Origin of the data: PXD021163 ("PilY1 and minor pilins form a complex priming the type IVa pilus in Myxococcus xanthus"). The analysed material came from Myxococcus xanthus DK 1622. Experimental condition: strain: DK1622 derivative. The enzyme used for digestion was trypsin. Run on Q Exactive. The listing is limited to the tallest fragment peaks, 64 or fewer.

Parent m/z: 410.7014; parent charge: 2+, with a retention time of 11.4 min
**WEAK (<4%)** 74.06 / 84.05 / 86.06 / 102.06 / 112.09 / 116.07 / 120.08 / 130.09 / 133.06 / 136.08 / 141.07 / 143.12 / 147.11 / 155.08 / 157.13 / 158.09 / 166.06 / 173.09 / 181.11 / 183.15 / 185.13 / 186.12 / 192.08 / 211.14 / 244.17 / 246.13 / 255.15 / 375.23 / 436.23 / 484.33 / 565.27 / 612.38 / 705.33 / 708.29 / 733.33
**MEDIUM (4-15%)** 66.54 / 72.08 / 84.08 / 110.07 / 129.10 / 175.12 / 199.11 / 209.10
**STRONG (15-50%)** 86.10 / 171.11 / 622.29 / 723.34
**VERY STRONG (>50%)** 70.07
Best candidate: PTGENFR, secure
PTMs: none
Elemental formula: C35H53N11O12
Precursor error: +0.9 ppm
Share of listed intensity explained: 60%
From protein: Oxidoreductase, zinc-binding dehydrogenase family (MXAN_3170, Q1D7K0)
Location: 25-31
Species: Myxococcus xanthus
Observed mass: 819.388 Da
Peak assignments:
70.07 Imm-P
723.34 y6
622.29 y5
171.11 a2
175.12 y1
199.11 b2
120.08 Imm-F
436.23 y3
74.06 Imm-T
102.06 Imm-E
158.09 y1-17
705.33 y6-18
84.05 Imm-E-18
112.09 Imm-R-17
565.27 y4